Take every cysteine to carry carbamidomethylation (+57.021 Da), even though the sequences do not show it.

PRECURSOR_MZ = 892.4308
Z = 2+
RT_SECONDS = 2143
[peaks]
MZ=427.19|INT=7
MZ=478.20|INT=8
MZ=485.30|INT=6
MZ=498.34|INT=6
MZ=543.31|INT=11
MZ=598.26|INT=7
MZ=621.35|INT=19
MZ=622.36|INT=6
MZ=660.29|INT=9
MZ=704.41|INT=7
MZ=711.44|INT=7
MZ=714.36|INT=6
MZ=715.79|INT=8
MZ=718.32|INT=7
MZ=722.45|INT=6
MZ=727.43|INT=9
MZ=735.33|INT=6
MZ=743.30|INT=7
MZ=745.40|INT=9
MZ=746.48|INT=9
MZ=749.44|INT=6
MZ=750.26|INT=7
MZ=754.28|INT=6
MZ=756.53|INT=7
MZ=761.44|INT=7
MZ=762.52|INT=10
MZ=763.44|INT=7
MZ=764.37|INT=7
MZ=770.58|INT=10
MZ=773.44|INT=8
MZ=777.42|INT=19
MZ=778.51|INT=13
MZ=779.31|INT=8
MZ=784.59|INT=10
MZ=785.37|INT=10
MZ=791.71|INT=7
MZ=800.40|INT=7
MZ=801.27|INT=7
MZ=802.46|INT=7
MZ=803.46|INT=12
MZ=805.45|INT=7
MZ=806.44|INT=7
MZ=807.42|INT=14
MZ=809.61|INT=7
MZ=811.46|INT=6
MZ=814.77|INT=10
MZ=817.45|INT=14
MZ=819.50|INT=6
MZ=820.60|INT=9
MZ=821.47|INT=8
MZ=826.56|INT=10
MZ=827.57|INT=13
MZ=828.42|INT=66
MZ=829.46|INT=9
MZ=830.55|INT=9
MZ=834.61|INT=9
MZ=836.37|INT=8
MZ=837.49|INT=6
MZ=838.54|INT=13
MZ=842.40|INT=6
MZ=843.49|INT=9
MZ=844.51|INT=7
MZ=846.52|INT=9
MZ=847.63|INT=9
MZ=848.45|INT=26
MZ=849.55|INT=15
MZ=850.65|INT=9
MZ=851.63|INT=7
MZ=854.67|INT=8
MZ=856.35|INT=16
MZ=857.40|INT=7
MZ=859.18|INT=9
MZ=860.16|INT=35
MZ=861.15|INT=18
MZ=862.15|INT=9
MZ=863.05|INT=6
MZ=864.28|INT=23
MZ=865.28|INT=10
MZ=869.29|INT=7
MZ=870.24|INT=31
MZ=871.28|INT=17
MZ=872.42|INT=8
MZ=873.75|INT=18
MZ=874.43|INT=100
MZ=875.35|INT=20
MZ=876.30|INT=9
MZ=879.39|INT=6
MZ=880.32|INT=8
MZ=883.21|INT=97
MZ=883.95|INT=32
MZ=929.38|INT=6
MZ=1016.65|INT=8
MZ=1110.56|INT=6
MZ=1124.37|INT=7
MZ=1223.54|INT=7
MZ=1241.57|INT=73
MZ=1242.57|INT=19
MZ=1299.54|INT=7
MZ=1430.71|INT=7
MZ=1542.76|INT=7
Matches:
1. QISDVPQSSEDIYFR (prob. 0.99)
Modified residues: none
Formula: C78H118N20O28
Precursor mass error: +2.6 ppm
Backbone bonds with an ion: 8 of 14
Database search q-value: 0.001
Measured neutral mass: 1782.847 Da
Cleavage: one end was not made by the enzyme
Peaks accounted for: 427.19 is b_4-NH3, 485.30 is y_3, 543.31 is b_5, 598.26 is y_4, 621.35 is y_10^2+, 750.26 is b_7-H2O, 828.42 is y_14^2+, 838.54 is b_8-NH3, 842.40 is y_6, 883.21 is precursor-H2O^2+, 929.38 is y_7, 1016.65 is y_8, 1223.54 is y_10-H2O, 1241.57 is y_10, 1242.57 is y_10 isotope, 1299.54 is b_12, 1542.76 is y_13

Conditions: The sample: run type: standard; material: synthetic tryptic peptide pool. MS/MS on Orbitrap Fusion ETD, fragmentation by CID. Low-resolution MS/MS; allow 0.5 m/z on fragment masses. Source: synthetic peptides.